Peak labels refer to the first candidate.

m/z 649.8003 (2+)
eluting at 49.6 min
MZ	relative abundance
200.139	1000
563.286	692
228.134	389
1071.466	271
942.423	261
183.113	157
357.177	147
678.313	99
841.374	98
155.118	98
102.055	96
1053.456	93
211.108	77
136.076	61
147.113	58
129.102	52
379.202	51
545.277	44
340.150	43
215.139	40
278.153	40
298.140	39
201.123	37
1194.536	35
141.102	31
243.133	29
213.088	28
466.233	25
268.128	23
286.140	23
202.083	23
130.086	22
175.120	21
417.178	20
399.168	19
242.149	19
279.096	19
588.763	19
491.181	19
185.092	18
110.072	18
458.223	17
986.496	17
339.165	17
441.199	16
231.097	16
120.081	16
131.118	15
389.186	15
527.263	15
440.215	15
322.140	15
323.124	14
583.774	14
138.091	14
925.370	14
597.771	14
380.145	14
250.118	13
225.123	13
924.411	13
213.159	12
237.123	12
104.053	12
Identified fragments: {"102.055": "imm E", "104.053": "imm M", "129.102": "y1-H2O", "130.086": "y1-NH3", "136.076": "imm Y", "147.113": "y1", "185.092": "int PS", "200.139": "a2", "211.108": "b2-NH3", "213.088": "int DP", "215.139": "int LE-CO", "225.123": "int LE-H2O", "228.134": "b2", "231.097": "int ET", "243.133": "int LE", "268.128": "int PST-H2O", "278.153": "y2", "279.096": "int YD", "286.140": "int PST", "339.165": "b3-H2O", "340.150": "b3-NH3", "357.177": "b3", "379.202": "y3", "380.145": "int TYD", "417.178": "int PSTM", "440.215": "b4-H2O", "441.199": "b4-NH3", "458.223": "b4", "466.233": "y4", "545.277": "y5-H2O", "563.286": "y5", "583.774": "y10-H2O^2", "678.313": "y6", "841.374": "y7", "924.411": "y8-H2O", "942.423": "y8", "1053.456": "y9-H2O", "1071.466": "y9"}
Sequence: NLETYDPSTMK
Probability correct: 99%
Close rivals: -
Modified residues: none
Elemental formula: C55H87N13O21S
Calculated monoisotopic mass: 1297.5860 Da
Precursor error: +0.0 ppm
Matched intensity: 85%
Bonds covered: 9 of 10
Neutral mass: 1297.586 Da
Peptide ends: one end was not made by the enzyme
Residues whose order the peaks leave open: N1-L2

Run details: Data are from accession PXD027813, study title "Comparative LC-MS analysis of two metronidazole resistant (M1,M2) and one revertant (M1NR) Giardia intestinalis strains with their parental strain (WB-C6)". Species sampled: Giardia lamblia ATCC 50803. Recorded for this sample: material: trophozoite cells; medium: TYI-S-33; strain: WB-C6; genotype: parental, metronidazole sensitive. The digesting enzyme was trypsin. Measured on Q Exactive Plus (HCD).